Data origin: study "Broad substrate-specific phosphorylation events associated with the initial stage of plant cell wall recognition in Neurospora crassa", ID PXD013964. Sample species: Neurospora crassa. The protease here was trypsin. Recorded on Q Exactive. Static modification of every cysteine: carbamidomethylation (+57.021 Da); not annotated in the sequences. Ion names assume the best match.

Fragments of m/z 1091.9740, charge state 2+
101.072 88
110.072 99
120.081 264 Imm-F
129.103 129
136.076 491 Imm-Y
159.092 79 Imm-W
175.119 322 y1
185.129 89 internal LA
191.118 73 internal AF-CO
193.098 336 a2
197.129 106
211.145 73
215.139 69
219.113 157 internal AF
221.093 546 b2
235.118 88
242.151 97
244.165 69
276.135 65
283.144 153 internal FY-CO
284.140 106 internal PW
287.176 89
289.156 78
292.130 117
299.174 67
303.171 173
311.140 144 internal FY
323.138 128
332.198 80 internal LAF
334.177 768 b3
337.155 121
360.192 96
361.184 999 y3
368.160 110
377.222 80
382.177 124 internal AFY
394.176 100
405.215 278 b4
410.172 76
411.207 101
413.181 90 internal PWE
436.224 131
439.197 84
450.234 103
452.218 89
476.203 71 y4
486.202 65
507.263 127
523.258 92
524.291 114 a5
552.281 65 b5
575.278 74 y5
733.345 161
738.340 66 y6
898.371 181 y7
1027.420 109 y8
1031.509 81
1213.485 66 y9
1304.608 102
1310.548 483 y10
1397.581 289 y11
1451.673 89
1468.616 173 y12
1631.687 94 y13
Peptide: GYLAFYASPWECYVDGER [strong]
PTMs: only the fixed ones | Chemical formula: C101H135N23O30S | Theoretical neutral mass: 2181.9466 Da | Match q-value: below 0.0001 | Protein match: DUF427 domain-containing protein (NCU01855, Q7SD13) | Location: 113-130 | Taxon: Neurospora crassa